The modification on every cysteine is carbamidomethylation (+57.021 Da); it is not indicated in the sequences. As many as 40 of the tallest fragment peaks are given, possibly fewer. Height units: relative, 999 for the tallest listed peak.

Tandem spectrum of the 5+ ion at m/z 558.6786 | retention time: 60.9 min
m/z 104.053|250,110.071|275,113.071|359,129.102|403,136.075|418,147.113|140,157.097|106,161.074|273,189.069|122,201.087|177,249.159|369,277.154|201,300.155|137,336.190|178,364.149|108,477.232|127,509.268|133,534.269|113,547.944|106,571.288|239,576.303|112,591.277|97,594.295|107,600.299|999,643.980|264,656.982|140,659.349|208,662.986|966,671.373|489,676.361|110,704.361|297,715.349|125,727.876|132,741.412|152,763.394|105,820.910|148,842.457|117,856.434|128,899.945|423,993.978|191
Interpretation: IYAEVAGVGMSADAHHLTASHPEGLGAK
Match confidence: high, 99%
Modified residues: none; Molecular formula: C121H189N35O39S; Monoisotopic mass: 2788.3603 Da; Backbone bonds with an ion: 14 of 27
Peaks accounted for:
mz,ion
104.053,immonium M
110.071,immonium H
129.102,y1-H2O
136.075,immonium Y
147.113,y1
157.097,internal GV
161.074,internal GM-CO
189.069,internal GM
201.087,internal AE
249.159,a2
277.154,b2
300.155,internal AEV
336.190,y7^2
364.149,internal YAE
477.232,b4
509.268,y15^3
571.288,y17^3
576.303,b5
600.299,y18^3
643.980,y19^3
659.349,y13^2
662.986,y20^3
671.373,y7
704.361,b7
727.876,y14^2
763.394,y15^2
820.910,y16^2
856.434,y17^2
899.945,y18^2
993.978,y20^2

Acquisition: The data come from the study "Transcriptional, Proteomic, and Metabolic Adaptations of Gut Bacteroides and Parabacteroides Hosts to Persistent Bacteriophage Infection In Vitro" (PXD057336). enzyme=trypsin. These are HCD spectra acquired on Orbitrap Exploris 480.